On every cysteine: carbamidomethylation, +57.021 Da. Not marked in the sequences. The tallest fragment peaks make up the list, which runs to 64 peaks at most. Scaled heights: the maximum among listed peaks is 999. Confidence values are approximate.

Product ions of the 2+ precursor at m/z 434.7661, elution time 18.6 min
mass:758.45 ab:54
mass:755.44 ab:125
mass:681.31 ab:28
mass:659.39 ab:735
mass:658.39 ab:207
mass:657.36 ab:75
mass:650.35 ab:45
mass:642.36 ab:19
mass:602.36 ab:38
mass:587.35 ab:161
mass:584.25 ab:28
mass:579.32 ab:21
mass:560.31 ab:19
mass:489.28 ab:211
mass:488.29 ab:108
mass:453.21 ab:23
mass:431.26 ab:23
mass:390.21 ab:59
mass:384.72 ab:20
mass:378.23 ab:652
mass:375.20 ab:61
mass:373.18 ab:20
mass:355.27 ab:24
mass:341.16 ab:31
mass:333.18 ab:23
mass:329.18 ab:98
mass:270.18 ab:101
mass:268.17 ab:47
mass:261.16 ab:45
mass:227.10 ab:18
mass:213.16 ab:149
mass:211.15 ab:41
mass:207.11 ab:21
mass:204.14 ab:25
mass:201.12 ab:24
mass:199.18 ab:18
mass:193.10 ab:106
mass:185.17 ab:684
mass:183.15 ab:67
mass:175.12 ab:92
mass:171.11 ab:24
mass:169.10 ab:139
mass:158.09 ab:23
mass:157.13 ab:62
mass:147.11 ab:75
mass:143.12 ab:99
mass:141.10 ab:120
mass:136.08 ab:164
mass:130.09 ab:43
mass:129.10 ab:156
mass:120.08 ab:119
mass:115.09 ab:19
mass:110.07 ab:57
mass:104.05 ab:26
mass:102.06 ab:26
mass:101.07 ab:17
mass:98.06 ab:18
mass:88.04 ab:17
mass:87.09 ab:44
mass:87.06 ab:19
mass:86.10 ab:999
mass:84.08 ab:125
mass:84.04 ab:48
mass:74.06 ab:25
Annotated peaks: {"L/I immonium": 86.10, "y8²⁺": 378.23, "y7": 658.39, "y6": 587.35, "y1-H2O": 129.10, "K-NH3 immonium": 84.08, "y8": 755.44, "y5": 488.29, "y1": 147.11, "a2": 183.15, "y4": 375.20, "int(PAV)": 268.17, "y3": 261.16, "y1-NH3": 130.09, "b2": 211.15, "y2": 204.14, "N immonium": 87.06}
Suggested sequence: IPAVLNGGK
Assignment confidence: 99%
Modified residues: none; Calculated mass: 867.5178 Da; Error: -0.2 ppm; Share of listed intensity explained: 43%; Bond coverage: 8 of 8; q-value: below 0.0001

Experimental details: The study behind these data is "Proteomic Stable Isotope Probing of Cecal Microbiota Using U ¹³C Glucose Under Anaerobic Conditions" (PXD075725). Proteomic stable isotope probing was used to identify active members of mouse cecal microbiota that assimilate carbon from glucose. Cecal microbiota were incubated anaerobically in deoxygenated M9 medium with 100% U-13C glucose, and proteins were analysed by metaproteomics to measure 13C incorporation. The peptides result from digestion with trypsin. These are HCD spectra acquired on Orbitrap Fusion Lumos.